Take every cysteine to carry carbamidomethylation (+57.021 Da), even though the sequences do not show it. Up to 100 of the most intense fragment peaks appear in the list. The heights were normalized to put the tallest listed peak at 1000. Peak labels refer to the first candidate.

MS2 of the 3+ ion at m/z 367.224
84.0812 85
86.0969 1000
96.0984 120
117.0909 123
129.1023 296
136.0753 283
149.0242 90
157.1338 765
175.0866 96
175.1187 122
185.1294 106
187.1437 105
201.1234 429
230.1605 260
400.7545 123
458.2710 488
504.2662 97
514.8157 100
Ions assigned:
175.1187  y1
230.1605  y3 2+
400.7545  y6 2+
458.2710  y7 2+
514.8157  y8 2+
185.1294  b2
157.1338  a2
84.0812  immonium K-NH3
86.0969  immonium L/I
Proposed peptide: ALDLIN(deam)KRR [0.98]
Theoretical neutral mass: 1098.6509 Da; Explained intensity: 65%; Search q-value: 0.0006; Protein: Histidine-rich glycoprotein (HRG, P04196); Position in protein: 34-42; Taxon: Homo sapiens

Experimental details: Taxon: Homo sapiens. Experimental condition: material: depleted plasma; treatment: adalimumab; clinical group: axial spondyloarthritis, non-responder. Enzymatic digestion was performed using trypsin. The instrument was Q Exactive HF.